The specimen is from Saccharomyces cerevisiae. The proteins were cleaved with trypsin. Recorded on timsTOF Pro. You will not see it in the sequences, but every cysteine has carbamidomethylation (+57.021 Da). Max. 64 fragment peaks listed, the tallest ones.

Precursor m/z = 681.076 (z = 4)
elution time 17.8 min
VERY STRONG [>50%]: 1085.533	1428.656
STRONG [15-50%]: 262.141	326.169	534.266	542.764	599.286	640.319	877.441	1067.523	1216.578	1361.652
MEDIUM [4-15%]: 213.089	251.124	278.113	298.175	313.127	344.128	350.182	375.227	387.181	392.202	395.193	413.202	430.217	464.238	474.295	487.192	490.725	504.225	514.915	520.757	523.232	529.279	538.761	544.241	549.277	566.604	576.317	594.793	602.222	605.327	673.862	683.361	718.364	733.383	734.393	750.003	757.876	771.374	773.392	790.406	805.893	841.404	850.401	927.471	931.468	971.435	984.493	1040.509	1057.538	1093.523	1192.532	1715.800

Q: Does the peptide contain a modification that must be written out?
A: Negative.

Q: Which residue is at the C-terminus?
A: Lysine, symbol K.

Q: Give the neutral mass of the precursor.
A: Neutral mass: 2720.275 Da; formula: (m/z − 1.00728) × 4.

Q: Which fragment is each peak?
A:
262.141  y(2) +DK
375.227  y(3) +I
474.295  y(4) +V
605.327  y(5) +M
733.383  y(6) +Q
790.406  y(7) +G
877.441  y(8) +S
1093.523  y(10) +SE
350.182  b(6)++
927.471  b(8) +LD
464.238  b(8)++
984.493  b(9) +G
1085.533  b(10) +T
1216.578  b(11) +M
1428.656  b(13) +PD
771.374  b(14)++ +L
1715.800  b(16) +SS
750.003  b(21)+++
773.392  y(7)-NH3
430.217  y(8)-H2O++
1067.523  b(10)-H2O
534.266  b(10)-H2O++
805.893  b(15)-H2O++
1057.538  a(10)
213.089  int(PD)
326.169  int(PDL)
344.128  int(MPD)
413.202  int(PDLS)
576.317  int(PLHDL)

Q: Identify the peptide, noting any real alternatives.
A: HVPLHDLDGTMPDLSSESGQMVIDK [almost certain]

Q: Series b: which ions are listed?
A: b6, b8, b9, b10, b11, b13, b14, b16 and b21.